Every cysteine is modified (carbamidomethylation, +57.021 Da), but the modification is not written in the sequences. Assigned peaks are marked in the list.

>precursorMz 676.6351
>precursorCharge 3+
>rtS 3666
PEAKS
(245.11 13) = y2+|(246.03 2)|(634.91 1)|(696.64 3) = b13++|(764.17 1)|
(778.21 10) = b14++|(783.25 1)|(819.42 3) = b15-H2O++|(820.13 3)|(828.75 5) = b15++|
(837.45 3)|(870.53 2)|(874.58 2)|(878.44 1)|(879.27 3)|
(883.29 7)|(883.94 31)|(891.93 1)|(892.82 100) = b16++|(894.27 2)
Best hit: DGVDNSHVSHTELYTQPE [0.90]
PTMs: none
Precursor error: -1.7 ppm
Share of listed intensity explained: 69%
Cleavages seen: 4 of 17
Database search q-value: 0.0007
Observed mass: 2026.883 Da
Order taken from the database: D1-L13, P17-E18

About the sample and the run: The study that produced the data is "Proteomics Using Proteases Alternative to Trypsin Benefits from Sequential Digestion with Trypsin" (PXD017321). Species: Schizosaccharomyces pombe OY26. Recorded for this sample: strain: oy26; material: whole cell lysate; extract: in-gel digest with AspN. Protein cleavage by Asp-N. Acquired on LTQ Orbitrap Elite with CID. The fragment scans are low resolution (about ±0.5 m/z).